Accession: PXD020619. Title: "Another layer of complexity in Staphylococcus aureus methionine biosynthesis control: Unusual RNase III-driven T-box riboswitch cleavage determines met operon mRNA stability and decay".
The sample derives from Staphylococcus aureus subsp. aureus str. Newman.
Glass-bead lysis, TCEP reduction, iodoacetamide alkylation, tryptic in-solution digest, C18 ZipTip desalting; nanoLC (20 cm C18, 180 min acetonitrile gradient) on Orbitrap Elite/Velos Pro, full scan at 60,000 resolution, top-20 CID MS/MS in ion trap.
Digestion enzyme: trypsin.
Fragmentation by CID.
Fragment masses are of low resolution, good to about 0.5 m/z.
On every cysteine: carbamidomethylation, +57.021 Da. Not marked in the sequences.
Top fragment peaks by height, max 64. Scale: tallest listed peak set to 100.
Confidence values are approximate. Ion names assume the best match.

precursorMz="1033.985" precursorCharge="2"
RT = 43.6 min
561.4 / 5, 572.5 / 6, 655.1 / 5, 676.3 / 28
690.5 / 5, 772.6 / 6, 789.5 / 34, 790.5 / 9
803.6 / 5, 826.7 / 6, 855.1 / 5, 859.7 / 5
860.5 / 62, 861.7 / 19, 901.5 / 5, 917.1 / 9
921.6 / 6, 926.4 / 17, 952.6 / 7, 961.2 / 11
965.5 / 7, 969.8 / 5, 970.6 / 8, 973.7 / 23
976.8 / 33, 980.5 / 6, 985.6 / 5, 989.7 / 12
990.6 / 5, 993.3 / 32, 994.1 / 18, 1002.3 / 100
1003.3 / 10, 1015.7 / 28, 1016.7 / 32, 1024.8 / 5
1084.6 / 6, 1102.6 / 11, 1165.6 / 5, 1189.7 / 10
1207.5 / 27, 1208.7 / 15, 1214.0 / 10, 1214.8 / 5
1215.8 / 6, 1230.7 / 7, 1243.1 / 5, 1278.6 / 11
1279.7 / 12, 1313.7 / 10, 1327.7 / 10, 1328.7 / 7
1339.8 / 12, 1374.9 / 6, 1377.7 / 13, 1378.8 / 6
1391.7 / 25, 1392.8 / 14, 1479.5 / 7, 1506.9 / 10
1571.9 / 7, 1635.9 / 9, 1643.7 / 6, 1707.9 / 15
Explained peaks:
| m/z | ion |
|---|---|
| 676.3 | y6 |
| 789.5 | y7 +L |
| 860.5 | y8 +A |
| 973.7 | y9 +I |
| 1102.6 | y10 +E |
| 1230.7 | y11 +Q |
| 1377.7 | y12 +M(+15.99) |
| 1506.9 | y13 +E |
| 1635.9 | y14 +E |
| 976.8 | y17 2+ +TSK |
| 561.4 | b5 |
| 690.5 | b6 +E |
| 965.5 | b8 +M(+15.99)Q |
| 1207.5 | b10 +EI |
| 1278.6 | b11 +A |
| 1391.7 | b12 +L |
| 1707.9 | b15 +SND |
| 961.2 | b17 2+ +NV |
| 572.5 | y5-NH3 |
| 1084.6 | y10-H2O |
| 917.1 | y16-H2O 2+ |
| 790.5 | y7 isotope |
| 861.7 | y8 isotope |
| 1208.7 | b10 isotope |
| 1378.8 | y12 isotope |
| 1392.8 | b12 isotope |
First choice: DTSKEEM(+15.99)QEIALSNDNVK
Match confidence: very high
Molecular formula: C83H139N23O36S; Explained intensity: 48%; Bond coverage: 12 of 17; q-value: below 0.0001; From protein: Leucine--tRNA ligase (leuS, A6QHU1); Position in protein: 764-781; Protein's organism: Staphylococcus aureus; Precursor neutral mass: 2065.955 Da; Residues whose order the peaks leave open: T2-K4, S13-D15, N16-V17